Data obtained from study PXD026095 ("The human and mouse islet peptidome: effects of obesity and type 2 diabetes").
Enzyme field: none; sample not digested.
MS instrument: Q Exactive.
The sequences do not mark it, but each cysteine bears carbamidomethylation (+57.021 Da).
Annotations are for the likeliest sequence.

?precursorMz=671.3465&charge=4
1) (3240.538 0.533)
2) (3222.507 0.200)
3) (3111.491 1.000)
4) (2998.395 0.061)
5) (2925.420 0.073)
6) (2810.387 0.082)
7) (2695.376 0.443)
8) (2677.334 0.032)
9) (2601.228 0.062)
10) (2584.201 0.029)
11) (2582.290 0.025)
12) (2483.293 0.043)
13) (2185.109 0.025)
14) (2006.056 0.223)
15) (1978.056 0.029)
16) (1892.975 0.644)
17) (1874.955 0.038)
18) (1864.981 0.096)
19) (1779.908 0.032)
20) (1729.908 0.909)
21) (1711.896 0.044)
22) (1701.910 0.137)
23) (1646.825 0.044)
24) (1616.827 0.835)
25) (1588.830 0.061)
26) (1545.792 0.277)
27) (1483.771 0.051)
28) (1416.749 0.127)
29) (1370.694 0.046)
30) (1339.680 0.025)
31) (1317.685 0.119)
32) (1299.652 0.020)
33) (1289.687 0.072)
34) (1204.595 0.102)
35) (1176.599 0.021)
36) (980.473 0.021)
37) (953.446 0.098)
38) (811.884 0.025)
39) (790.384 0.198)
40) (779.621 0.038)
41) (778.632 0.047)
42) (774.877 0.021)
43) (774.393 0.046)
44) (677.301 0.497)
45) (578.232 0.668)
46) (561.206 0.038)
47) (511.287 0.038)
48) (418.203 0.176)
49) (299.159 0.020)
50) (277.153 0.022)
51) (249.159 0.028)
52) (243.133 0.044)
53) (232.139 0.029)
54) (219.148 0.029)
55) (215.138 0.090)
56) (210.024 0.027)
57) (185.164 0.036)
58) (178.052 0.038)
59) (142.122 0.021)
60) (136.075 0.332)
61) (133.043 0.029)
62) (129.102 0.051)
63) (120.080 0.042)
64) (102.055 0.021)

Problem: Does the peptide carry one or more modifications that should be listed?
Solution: Nope.

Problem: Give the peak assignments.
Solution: 232.14 -> y2+ | 418.20 -> y4+ | 578.23 -> y5+ | 677.30 -> y6+ | 790.38 -> y7+ | 953.45 -> y8+ | 1204.60 -> b10+ | 1317.69 -> b11+ | 1416.75 -> b12+ | 1545.79 -> b13+ | 1616.83 -> b14+ | 1729.91 -> b15+ | 1892.98 -> b16+ | 2006.06 -> b17+ | 561.21 -> y5-NH3+ | 1711.90 -> b15-H2O+ | 1874.96 -> b16-H2O+ | 219.15 -> a2+ | 1176.60 -> a10+ | 1289.69 -> a11+ | 1588.83 -> a14+ | 1701.91 -> a15+ | 1864.98 -> a16+ | 1978.06 -> a17+ | 249.16 -> LY-CO internal | 277.15 -> LY internal | 102.06 -> immonium E | 120.08 -> immonium F | 133.04 -> immonium C(cam) | 136.08 -> immonium Y

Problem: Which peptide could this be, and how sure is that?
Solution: FVKQHLCGPHLVEALYLVCGERG, secure

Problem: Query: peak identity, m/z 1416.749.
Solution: The m/z 1416.749 peak is b12+, meaning the first 12 residues (FVKQHLCGPHLV), charge 1+.

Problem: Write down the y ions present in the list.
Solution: y2, y4, y5, y6, y7 and y8.

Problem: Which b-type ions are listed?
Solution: b10, b11, b12, b13, b14, b15, b16 and b17.